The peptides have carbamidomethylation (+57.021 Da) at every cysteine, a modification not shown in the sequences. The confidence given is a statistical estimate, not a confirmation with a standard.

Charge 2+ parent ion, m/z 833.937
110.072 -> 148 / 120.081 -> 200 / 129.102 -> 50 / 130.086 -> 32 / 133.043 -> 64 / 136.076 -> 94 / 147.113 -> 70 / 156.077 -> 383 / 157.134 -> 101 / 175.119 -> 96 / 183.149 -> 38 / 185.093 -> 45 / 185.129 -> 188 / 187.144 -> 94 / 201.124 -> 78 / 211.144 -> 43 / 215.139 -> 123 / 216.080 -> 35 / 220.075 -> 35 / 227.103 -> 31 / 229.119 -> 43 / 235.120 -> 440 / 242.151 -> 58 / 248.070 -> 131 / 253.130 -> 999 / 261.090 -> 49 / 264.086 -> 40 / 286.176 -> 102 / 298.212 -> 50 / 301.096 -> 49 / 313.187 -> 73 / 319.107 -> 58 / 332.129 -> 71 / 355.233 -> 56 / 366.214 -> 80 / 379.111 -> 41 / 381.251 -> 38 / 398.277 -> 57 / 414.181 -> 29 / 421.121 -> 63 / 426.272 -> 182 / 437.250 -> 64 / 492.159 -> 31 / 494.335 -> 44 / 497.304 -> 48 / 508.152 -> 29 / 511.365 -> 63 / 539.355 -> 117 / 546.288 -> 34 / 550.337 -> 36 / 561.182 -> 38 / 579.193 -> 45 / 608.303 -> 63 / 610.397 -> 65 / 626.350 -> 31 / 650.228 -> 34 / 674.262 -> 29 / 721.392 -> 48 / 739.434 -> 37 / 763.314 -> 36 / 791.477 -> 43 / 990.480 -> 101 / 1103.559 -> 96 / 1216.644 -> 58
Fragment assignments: 110.07 -> imm(H); 133.04 -> imm(C(cam)); 156.08 -> y1; 157.13 -> a2; 185.13 -> b2; 235.12 -> y2-H2O; 242.15 -> int ALG; 253.13 -> y2; 298.21 -> int ALL; 301.10 -> int ASC-H2O; 313.19 -> int ALGA; 319.11 -> int ASC; 332.13 -> int MEA; 355.23 -> int LGAL; 366.21 -> y3; 379.11 -> int SCM; 414.18 -> b4-H2O; 421.12 -> int CME; 437.25 -> y4; 492.16 -> int CMEA; 508.15 -> int SCME; 550.34 -> y5; 674.26 -> b6-H2O; 763.31 -> b7; 791.48 -> y8
Peptide: IASCMEALGALLALPH
Confidence in the match: 99%
Formula: C73H123N19O21S2; Monoisotopic mass: 1665.8582 Da; Explained intensity: 55%; Observed mass: 1665.859 Da; Peptide ends: one end was not made by the enzyme

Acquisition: Organisms in this study: Spodoptera frugiperda and Trichoplusia ni. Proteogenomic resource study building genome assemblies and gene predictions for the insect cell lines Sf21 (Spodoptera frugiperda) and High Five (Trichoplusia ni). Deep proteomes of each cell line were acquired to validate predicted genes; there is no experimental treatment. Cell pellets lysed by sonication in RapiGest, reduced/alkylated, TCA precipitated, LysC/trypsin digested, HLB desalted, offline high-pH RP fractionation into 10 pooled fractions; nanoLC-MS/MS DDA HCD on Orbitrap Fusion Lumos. Proteolytic enzyme: trypsin. Where isotope peaks gave a fragment's charge, it was converted to its singly charged m/z.